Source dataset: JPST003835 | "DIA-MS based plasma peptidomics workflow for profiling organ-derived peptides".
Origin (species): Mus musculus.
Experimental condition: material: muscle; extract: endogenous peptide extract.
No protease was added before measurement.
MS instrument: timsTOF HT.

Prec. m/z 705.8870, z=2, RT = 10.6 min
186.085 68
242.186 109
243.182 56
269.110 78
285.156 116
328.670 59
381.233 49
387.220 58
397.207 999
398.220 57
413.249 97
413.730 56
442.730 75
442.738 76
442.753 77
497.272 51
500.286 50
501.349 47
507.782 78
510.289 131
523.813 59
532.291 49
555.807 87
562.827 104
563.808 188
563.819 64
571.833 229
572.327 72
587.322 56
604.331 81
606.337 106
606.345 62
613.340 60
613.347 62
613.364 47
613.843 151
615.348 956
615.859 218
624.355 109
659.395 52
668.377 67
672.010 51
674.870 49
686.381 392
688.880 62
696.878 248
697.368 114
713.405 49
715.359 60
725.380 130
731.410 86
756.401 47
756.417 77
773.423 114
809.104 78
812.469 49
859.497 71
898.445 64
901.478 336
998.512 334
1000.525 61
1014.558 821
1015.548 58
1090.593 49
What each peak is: {"y2": 269.110, "y3": 397.207, "y4": 510.289, "y6": 725.380, "y9": 998.512, "y10(2+)": 563.808, "y11(2+)": 613.340, "b2": 186.085, "b3": 285.156, "b4": 413.249, "b5": 500.286, "b6": 587.322, "b7": 686.381, "b8": 773.423, "b9": 901.478, "b10": 1014.558, "b10(2+)": 507.782, "b11(2+)": 571.833, "b12(2+)": 615.348, "y11-18(2+)": 604.331, "b7-18": 668.377, "b8-17": 756.401, "b9-17(2+)": 442.730, "b11-18(2+)": 562.827, "b12-18(2+)": 606.337, "prec-18(2+)": 696.878, "prec-17(2+)": 697.368, "int. IK": 242.186}
Call: GQVKSSVSQIKSY (high, 99%)
Modified residues: none
Chemical formula: C61H103N17O21
Calculated monoisotopic mass: 1409.7514 Da
Precursor mass error: +5.7 ppm
Intensity explained: 71%
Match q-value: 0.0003
Neutral mass: 1409.759 Da
Order not fixed by the main ion series: G1-Q2